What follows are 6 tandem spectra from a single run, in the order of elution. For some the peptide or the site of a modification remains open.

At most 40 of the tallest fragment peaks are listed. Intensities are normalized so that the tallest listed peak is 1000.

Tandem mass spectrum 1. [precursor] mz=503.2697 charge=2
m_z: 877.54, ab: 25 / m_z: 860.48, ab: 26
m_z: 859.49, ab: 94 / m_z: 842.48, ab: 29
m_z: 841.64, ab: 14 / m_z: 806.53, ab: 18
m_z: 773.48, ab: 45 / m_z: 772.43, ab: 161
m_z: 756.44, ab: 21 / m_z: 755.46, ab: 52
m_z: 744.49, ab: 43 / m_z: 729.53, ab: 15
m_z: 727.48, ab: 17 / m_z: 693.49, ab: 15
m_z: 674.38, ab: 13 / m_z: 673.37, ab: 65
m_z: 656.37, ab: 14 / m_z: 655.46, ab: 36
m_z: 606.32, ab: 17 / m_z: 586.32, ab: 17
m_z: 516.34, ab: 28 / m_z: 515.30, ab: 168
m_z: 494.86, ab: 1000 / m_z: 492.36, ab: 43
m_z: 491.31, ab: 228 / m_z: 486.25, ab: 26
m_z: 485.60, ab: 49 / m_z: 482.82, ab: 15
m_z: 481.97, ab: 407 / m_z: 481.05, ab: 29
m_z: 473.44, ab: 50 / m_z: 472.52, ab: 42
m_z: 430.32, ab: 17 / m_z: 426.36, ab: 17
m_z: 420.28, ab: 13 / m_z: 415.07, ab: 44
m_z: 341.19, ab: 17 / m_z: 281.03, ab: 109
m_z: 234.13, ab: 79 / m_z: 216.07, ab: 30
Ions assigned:
  216.07 y2-H2O
  234.13 y2
  473.44 y5-H2O
  491.31 y5
  492.36 y5+i
  515.30 b4
  516.34 b4+i
  586.32 b5
  655.46 b6-H2O
  673.37 b6
  674.38 b6+i
  744.49 a7
  755.46 b7-NH3
  756.44 b7-NH3+i
  772.43 b7
  773.48 b7+i
  842.48 b8-NH3
  859.49 b8
  860.48 b8+i
Top candidate: [Carbamyl]-RLSDASVSK
Probability: 85%
Also possible: none of these (prob. 15%)
PTMs: carbamylation on the N-terminus
Precursor mass error: -0.2 ppm
Intensity explained: 39%
Protein: Small ribosomal subunit protein uS3 (rpsC, P21465)
Protein's organism: Bacillus subtilis
Residues the ladder does not order: R1-D4

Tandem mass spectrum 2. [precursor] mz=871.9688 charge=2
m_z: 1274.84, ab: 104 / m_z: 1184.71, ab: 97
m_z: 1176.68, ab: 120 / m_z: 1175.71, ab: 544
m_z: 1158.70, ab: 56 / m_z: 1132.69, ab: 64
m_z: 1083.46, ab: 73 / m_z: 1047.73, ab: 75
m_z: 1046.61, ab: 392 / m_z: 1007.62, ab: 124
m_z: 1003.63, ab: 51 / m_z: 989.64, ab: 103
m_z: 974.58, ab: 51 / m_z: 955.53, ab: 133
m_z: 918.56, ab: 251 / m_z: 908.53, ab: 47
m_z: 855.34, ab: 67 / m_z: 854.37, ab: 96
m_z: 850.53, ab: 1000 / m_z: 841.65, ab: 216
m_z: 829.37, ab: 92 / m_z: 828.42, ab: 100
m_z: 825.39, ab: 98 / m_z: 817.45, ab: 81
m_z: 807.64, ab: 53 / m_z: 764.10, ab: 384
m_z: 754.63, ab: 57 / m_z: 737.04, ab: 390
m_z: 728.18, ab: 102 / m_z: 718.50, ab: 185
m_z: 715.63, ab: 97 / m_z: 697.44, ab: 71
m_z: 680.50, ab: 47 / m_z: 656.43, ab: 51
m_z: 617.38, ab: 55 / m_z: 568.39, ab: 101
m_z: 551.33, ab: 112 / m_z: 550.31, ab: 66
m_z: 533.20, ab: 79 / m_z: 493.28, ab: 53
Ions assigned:
  550.31 b6-H2O
  551.33 b6-NH3
  568.39 b6
  617.38 y5
  680.50 b7-NH3
  697.44 b7
  718.50 y6
  728.18 y14-H2O^2
  737.04 y14^2
  754.63 b8
  817.45 y7
  825.39 b9
  908.53 b10-H2O
  918.56 y8
  989.64 y9
  1007.62 b11-H2O
  1046.61 y10
  1047.73 y10+i
  1158.70 y11-NH3
  1175.71 y11
  1176.68 y11+i
  1274.84 y12
Top candidate: VGNPTVEGATVTAK[Carbamyl]VEK
Probability: 90%
Also possible: none found
PTMs: carbamylation on K14
Precursor mass error: +1.2 ppm
Intensity explained: 54%
Protein: Large ribosomal subunit protein bL21 (rplU, P26908)
Protein's organism: Bacillus subtilis
Residues the ladder does not order: V1-N3, P4-T5, A13-K17

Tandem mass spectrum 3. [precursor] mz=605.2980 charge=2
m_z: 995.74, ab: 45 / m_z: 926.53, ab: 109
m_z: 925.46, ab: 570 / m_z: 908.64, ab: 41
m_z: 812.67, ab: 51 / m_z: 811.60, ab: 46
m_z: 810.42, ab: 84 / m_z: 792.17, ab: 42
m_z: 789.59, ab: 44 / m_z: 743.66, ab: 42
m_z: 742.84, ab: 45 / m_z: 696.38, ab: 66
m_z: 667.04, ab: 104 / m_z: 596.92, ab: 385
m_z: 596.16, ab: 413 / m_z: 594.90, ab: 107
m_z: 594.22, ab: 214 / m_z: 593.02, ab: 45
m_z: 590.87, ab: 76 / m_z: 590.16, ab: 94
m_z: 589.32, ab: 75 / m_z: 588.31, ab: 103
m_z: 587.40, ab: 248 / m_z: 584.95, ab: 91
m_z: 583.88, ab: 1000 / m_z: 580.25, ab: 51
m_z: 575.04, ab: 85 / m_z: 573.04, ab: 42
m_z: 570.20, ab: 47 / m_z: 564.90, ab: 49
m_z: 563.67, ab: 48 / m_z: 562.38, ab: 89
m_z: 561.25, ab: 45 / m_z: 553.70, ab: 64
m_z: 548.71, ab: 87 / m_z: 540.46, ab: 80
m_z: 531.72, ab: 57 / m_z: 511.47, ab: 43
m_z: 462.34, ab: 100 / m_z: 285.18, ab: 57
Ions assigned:
  285.18 b2
  462.34 y3
  548.71 y8^2
  596.16 precursor-H2O^2
  696.38 y5
  810.42 y6
  811.60 y6+i
  925.46 y7
  926.53 y7+i
Top candidate: LK[Carbamyl]DNSFWEK
Probability: 70%
Also possible: [Carbamyl]-LKDNSFWEK (prob. 15%)
Too few site-determining ions to place the modification firmly.
Protein: NAD kinase 2 (nadK2, O34934)
Protein's organism: Bacillus subtilis

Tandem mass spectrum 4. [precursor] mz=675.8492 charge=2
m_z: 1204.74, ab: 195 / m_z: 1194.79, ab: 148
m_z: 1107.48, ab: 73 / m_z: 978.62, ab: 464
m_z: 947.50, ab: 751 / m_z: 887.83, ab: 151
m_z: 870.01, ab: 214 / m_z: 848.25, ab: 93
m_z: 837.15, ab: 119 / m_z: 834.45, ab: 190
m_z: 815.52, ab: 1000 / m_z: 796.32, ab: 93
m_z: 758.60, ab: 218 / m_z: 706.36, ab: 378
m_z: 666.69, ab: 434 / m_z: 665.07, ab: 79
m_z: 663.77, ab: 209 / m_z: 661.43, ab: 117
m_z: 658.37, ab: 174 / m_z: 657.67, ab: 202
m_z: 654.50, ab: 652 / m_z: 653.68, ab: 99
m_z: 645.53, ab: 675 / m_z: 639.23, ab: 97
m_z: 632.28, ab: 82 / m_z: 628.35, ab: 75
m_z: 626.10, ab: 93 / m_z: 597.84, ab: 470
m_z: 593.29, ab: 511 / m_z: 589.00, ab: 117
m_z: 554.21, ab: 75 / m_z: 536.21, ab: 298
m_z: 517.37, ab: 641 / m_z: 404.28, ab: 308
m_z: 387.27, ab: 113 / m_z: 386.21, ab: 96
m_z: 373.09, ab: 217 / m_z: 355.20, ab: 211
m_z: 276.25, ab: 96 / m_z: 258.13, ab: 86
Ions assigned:
  258.13 y2-H2O
  276.25 y2
  355.20 b3-H2O
  373.09 b3
  386.21 y3-H2O
  387.27 y3-NH3
  404.28 y3
  517.37 y4
  536.21 b4
  554.21 y9^2
  589.00 y10-H2O^2
  593.29 b5
  597.84 y10^2
  628.35 y5-NH3
  645.53 y5
  666.69 precursor-H2O^2
  706.36 b6
  758.60 y6
  815.52 y7
  834.45 b7
  947.50 b8
  978.62 y8
  1107.48 y9
  1194.79 y10
  1204.74 b10
Top candidate: [Carbamyl]-LSEYGLQLQEK
Probability: 90%
Also possible: none found
PTMs: carbamylation on the N-terminus
Precursor mass error: +0.9 ppm
Intensity explained: 76%
Protein: Small ribosomal subunit protein uS4 (rpsD, P21466)
Protein's organism: Bacillus subtilis
Residues the ladder does not order: none

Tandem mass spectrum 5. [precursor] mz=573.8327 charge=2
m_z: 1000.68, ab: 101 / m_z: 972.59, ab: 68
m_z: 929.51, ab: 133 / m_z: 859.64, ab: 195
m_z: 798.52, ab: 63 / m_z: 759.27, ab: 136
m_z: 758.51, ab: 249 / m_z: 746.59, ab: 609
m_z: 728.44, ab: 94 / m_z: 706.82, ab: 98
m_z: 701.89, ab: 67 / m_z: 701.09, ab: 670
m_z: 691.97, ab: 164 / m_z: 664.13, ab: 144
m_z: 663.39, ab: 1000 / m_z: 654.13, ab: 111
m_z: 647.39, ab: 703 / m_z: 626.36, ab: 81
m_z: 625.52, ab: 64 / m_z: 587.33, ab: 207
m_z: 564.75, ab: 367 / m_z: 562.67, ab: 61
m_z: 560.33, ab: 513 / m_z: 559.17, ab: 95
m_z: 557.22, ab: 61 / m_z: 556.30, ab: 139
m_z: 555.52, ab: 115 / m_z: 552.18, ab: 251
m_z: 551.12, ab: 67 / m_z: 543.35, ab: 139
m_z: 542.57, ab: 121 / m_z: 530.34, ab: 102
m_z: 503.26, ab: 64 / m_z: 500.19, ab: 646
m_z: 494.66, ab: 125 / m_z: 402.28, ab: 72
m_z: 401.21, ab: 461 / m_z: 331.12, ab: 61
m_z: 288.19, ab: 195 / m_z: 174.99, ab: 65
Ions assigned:
  174.99 b1
  288.19 b2
  331.12 y3
  401.21 b3
  402.28 y4
  500.19 b4
  503.26 y5
  543.35 y6-NH3
  560.33 y6
  564.75 precursor-H2O^2
  587.33 b5
  626.36 b6-H2O
  647.39 y7
  728.44 y8-H2O
  746.59 y8
  798.52 b8-H2O
  859.64 y9
  929.51 b9
  1000.68 b10
Top candidate: [Carbamyl]-MLLVSGTALAK
Probability: 90%
Also possible: none found
PTMs: carbamylation on the N-terminus
Precursor mass error: +2.6 ppm
Intensity explained: 55%
Protein: 5-dehydro-2-deoxygluconokinase (iolC, P42414)
Protein's organism: Bacillus subtilis
Residues the ladder does not order: none

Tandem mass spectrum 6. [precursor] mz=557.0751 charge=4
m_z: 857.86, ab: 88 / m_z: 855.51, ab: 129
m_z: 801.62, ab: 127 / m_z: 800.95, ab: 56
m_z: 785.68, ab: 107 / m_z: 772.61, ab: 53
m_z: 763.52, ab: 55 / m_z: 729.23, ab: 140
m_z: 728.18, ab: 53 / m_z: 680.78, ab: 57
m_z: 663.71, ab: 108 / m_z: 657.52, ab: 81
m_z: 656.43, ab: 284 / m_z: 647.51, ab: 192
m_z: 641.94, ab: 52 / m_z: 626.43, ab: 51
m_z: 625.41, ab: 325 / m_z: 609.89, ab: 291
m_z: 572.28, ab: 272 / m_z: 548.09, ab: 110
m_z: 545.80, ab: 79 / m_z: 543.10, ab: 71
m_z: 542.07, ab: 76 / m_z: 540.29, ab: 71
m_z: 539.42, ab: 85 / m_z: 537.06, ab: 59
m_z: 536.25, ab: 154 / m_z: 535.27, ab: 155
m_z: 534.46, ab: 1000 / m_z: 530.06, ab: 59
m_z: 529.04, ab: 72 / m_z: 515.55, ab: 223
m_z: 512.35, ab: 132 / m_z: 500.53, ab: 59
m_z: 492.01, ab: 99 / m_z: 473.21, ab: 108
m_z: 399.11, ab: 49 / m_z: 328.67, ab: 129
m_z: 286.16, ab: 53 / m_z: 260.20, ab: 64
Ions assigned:
  286.16 b3
  328.67 y5^2
  399.11 b4
  512.35 b5
  515.55 y12^3
  534.46 y13^3
  572.28 y14^3
  609.89 y15^3
  625.41 b6
  626.43 b6+i
  647.51 y16^3
  656.43 y5
  657.52 y5+i
  663.71 b12^2
  729.23 b13^2
  772.61 y12^2
  785.68 b14^2
  800.95 y13^2
  857.86 y14^2
Top candidate: ADVLLLGPQVRYMLPQLK[Carbamyl]K
Probability: 80%
Also possible: none of these (prob. 20%)

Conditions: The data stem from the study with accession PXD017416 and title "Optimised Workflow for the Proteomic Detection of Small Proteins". The sample material stems from Bacillus subtilis subsp. subtilis str. 168. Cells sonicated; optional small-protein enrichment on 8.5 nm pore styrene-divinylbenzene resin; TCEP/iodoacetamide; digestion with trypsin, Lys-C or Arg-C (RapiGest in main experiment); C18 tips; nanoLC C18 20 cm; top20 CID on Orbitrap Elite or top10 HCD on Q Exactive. Sample conditions: strain: 168 trp+; material: cells; extract: Lys-C digest; method: LTQ Orbitrap Elite, CID. Peptides were generated by digestion with trypsin. Precursors were fragmented using CID. MS2 resolution: low (0.5 m/z tolerance).